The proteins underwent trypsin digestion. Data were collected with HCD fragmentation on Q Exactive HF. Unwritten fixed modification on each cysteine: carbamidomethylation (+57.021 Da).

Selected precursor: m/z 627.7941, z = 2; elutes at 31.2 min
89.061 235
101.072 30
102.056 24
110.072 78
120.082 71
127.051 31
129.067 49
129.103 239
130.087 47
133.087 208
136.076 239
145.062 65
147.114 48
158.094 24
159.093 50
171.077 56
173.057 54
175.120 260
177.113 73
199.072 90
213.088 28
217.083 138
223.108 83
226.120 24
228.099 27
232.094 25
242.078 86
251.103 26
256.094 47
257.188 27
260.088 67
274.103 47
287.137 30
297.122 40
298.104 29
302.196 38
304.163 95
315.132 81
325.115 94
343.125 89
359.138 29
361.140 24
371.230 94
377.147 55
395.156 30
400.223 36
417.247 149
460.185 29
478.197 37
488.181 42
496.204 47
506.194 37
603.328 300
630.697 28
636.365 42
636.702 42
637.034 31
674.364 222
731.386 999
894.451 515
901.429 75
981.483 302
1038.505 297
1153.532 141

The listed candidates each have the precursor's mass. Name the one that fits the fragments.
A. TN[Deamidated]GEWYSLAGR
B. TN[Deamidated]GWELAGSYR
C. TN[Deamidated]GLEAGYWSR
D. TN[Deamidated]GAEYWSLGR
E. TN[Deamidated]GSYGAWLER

Choice E, TN[Deamidated]GSYGAWLER.

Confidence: near certain, 99%
What each peak is: int. GA-CO = 101.072 | immonium E = 102.056 | int. GS-H2O = 127.051 | int. GA = 129.067 | immonium Y = 136.076 | int. GS = 145.062 | y1-NH3 = 158.094 | immonium W = 159.093 | int. N[Deamidated]G = 173.057 | y1 = 175.120 | b2-H2O = 199.072 | b2 = 217.083 | int. SY-CO = 223.108 | int. N[Deamidated]GS-H2O = 242.078 | int. SY = 251.103 | b3-H2O = 256.094 | int. N[Deamidated]GS = 260.088 | b3 = 274.103 | y2-NH3 = 287.137 | y2 = 304.163 | b4-H2O = 343.125 | b4 = 361.140 | y3-NH3 = 400.223 | y3 = 417.247 | b5-H2O = 506.194 | y4 = 603.328 | y5 = 674.364 | y6 = 731.386 | y7 = 894.451 | y8 = 981.483 | y9 = 1038.505 | y10 = 1153.532